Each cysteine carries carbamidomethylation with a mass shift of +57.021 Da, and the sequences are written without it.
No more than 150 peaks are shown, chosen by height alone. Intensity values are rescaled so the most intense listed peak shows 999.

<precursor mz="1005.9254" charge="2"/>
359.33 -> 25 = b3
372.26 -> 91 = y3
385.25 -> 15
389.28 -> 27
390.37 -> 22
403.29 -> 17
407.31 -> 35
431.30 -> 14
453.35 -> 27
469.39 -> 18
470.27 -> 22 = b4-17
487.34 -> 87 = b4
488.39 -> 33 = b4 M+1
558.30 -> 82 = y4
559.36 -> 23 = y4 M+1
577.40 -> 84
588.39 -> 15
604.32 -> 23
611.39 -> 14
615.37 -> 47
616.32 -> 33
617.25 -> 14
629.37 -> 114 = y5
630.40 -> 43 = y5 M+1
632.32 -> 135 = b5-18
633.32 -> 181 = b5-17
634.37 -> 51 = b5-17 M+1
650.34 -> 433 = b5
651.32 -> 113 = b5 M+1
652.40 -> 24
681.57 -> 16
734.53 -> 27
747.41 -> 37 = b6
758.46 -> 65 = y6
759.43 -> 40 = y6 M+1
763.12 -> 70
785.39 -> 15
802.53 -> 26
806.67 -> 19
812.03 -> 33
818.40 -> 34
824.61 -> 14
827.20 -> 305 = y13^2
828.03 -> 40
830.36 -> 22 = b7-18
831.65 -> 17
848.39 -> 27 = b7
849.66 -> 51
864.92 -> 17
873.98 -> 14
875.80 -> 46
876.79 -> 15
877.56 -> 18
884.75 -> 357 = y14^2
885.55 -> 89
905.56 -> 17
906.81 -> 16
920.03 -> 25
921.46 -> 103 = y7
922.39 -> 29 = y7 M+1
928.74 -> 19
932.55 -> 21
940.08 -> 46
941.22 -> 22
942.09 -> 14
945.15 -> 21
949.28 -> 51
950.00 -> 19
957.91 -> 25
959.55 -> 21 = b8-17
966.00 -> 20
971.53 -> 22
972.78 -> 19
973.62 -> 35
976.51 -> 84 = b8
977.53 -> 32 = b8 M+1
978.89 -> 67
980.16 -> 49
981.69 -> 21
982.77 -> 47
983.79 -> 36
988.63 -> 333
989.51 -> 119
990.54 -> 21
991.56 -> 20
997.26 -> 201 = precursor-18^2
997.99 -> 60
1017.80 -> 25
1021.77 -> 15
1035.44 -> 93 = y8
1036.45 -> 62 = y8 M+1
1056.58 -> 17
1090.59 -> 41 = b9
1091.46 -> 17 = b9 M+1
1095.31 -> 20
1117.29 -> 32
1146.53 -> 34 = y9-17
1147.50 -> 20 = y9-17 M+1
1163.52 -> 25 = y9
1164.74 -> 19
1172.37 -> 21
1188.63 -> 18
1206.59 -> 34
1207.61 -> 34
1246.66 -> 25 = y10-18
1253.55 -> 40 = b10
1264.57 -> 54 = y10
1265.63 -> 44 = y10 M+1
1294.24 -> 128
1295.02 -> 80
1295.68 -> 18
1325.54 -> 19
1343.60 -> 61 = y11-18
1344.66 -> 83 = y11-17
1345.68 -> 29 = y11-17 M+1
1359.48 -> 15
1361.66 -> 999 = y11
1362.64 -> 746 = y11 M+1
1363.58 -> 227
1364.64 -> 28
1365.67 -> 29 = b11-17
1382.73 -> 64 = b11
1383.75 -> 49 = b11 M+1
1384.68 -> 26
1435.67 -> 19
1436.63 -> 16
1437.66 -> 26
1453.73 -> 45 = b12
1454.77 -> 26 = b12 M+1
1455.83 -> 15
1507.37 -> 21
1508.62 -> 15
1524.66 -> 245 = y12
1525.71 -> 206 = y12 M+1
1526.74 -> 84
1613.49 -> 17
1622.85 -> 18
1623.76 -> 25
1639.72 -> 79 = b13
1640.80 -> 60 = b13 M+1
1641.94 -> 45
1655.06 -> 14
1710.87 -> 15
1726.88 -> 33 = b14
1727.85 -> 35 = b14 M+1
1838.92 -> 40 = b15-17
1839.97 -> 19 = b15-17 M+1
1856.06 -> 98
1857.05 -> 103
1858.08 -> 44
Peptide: NEDKYPTQNYEAWSEH
ID confidence: 0.99
Close rivals: none in contention
PTMs: none; Chemical formula: C88H119N23O32; Theoretical neutral mass: 2009.8391 Da; Backbone bonds with an ion: 13 of 15

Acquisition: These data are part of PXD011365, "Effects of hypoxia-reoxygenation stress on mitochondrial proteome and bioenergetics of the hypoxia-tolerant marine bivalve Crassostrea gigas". The biological source of the sample is Magallana gigas. Experimental condition: material: gill mitochondria; extract: phosphoprotein-enriched mitochondrial proteins. Proteins were proteolysed with trypsin. The fragment scans are low resolution (about ±0.5 m/z).